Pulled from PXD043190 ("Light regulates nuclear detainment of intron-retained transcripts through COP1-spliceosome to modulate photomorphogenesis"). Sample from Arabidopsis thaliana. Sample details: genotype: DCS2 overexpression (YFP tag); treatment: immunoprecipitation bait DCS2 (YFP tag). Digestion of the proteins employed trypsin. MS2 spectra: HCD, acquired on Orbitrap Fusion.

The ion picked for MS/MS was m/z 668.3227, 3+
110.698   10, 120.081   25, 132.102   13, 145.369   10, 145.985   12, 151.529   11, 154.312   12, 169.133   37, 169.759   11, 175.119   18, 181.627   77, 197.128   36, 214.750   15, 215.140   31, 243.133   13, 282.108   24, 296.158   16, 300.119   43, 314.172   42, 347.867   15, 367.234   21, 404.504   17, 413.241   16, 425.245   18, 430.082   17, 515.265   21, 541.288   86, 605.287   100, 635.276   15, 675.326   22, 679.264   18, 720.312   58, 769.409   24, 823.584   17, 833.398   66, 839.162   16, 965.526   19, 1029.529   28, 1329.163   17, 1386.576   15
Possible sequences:
1. ELAVFDPSDPVLDPM(ox)WR (firm, 98%)
Modified residues: oxidation on M15
Elemental formula: C91H135N21O28S
Theoretical neutral mass: 2001.9506 Da
Share of listed intensity explained: 65%
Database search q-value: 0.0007
From protein: Photosystem II CP47 reaction center protein (psbB, P56777)
Residues: 41-57
Precursor neutral mass: 2001.946 Da
Peptide ends: one end was not made by the enzyme
Order not fixed by the main ion series: E1-L2, F5-D6, P7-D9, P10-V11, P14-W16
Ions assigned: 120.081 -> F immonium, 169.133 -> internal-PV-28, 175.119 -> y1, 197.128 -> internal-PV, 215.140 -> a2, 243.133 -> b2, 282.108 -> internal-DPS-18, 296.158 -> b3-18, 300.119 -> internal-DPS, 314.172 -> b3, 413.241 -> b4, 515.265 -> y8^2, 541.288 -> y4-64, 605.287 -> y4, 675.326 -> b6, 720.312 -> y5, 833.398 -> y6, 965.526 -> y8-64, 1029.529 -> y8